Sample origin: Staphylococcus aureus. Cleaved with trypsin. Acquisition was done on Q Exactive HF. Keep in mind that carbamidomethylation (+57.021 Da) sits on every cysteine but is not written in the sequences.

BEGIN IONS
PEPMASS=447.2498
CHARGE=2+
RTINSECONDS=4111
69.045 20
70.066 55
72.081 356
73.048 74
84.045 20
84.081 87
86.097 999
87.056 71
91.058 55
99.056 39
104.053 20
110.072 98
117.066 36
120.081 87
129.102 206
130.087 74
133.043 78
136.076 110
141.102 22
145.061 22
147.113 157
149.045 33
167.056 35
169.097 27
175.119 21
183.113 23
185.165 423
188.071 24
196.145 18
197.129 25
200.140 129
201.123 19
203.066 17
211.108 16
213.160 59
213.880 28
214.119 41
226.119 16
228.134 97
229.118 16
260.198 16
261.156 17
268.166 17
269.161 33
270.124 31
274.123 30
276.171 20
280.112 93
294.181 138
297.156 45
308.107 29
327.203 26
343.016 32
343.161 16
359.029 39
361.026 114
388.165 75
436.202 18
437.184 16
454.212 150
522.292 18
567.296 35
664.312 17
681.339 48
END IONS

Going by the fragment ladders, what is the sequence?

For precursor m/z 447.2498 and charge 2+: neutral mass 892.485 Da.

y ladder, read from the C-terminal end, beginning with water plus a proton (19.018):
y1 147.113: +128.095 = K
y2 294.181: +147.068 = F
y3 454.212: +160.031 = C(+57.02)
y4 567.296: +113.084 = L/I
y5 681.339: +114.043 = N
Gap from the last y ion to MH+: 212.15 = possibly L/I + V

b series read N-terminus first; origin at a proton (1.007):
b2 213.160: +212.153 = possibly L/I + V
b3 327.203: +114.043 = N

These steps get as far as {212.153}NLCFK, leaving the gaps open. Any L could be I.

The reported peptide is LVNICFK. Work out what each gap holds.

Gap 212.153 -> LV (212.152)
Calculated mass 892.484 Da; observed 892.485 Da.

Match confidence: high
Matched peaks:
immonium V	72.08
immonium K-NH3	84.08
immonium L/I	86.10
immonium N	87.06
immonium F	120.08
y1-H2O+	129.10
y1-NH3+	130.09
immonium C(cam)	133.04
y1+	147.11
a2+	185.17
NI-CO internal	200.14
b2+	213.16
VN internal	214.12
NI internal	228.13
IC internal	274.12
y2-H2O+	276.17
CF-CO internal	280.11
y2+	294.18
CF internal	308.11
b3+	327.20
NIC internal	388.17
y3-H2O+	436.20
y3-NH3+	437.18
y3+	454.21
y4+	567.30
y5-NH3+	664.31
y5+	681.34